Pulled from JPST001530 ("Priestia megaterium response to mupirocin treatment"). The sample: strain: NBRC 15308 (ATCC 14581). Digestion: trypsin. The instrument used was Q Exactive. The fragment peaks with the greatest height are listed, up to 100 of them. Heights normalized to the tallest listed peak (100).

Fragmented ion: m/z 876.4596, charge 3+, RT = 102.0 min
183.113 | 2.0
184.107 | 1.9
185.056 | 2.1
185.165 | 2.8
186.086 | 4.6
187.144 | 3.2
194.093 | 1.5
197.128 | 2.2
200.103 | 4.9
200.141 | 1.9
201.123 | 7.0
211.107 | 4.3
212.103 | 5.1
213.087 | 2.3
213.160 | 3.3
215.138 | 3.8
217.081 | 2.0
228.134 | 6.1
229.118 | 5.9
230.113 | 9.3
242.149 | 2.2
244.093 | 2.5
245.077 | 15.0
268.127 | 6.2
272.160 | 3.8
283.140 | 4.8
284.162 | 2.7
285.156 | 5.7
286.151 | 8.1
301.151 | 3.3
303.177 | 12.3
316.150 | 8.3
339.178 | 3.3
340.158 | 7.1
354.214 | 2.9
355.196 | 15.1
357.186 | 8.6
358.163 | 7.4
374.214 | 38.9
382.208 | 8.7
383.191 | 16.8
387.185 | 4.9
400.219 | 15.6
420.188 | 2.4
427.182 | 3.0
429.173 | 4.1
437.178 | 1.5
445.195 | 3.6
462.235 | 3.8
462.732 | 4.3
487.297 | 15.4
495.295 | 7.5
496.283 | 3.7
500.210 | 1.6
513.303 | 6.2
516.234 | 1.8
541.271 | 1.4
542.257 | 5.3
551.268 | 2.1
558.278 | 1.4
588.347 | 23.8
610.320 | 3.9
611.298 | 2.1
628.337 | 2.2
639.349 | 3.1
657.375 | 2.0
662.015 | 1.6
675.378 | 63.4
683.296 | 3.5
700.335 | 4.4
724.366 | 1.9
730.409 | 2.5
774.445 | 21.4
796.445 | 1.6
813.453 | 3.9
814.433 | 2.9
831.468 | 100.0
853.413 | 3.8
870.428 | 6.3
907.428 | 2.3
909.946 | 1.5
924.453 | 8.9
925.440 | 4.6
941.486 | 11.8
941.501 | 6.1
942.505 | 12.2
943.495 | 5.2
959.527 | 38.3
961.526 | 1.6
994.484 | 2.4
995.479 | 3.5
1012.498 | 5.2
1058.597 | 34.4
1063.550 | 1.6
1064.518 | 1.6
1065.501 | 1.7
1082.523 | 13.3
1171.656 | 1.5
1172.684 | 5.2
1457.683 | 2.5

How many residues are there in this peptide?
It contains 25 residues.

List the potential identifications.
  QTAVIDQNAASLDEIVQGVSTIAQR	0.99

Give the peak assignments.
183.113  SL-H2O internal
185.165  VI-CO internal
186.086  NA internal
187.144  TI-CO internal
197.128  TI-H2O internal
200.103  AQ internal
200.141  VQ-CO internal
201.123  SL internal
212.103  b(2)-H2O
213.087  b(2)-NH3
213.160  VI internal
215.138  TI internal
217.081  DE-CO internal
228.134  VQ internal
229.118  ID internal
230.113  b(2)
244.093  DQ internal
245.077  DE internal
272.160  TAV internal
283.140  b(3)-H2O
285.156  VQG internal
286.151  y(2)-NH3
301.151  b(3)
303.177  y(2)
316.150  SLD internal
357.186  y(3)-NH3
358.163  LDE internal
374.214  y(3)
382.208  b(4)-H2O
383.191  b(4)-NH3
387.185  ASLD internal
400.219  b(4)
429.173  DQNA internal
445.195  SLDE internal
487.297  y(4)
495.295  b(5)-H2O
496.283  b(5)-NH3
513.303  b(5)
588.347  y(5)
610.320  b(6)-H2O
611.298  b(6)-NH3
628.337  b(6)
657.375  y(6)-H2O
675.378  y(6)
774.445  y(7)
813.453  y(8)-H2O
814.433  y(8)-NH3
831.468  y(8)
853.413  b(8)-NH3
870.428  b(8)
924.453  b(9)-NH3
942.505  y(9)-NH3
959.527  y(9)
994.484  b(10)-H2O
995.479  b(10)-NH3
1012.498  b(10)
1058.597  y(10)
1082.523  b(11)-NH3

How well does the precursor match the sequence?
The m/z calculates to 876.4594, so the error is +0.3 ppm.

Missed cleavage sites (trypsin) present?
No.

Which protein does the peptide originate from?
Chemotaxis protein (BG04_4857, A0A0B6AZU4), residues 399 to 423.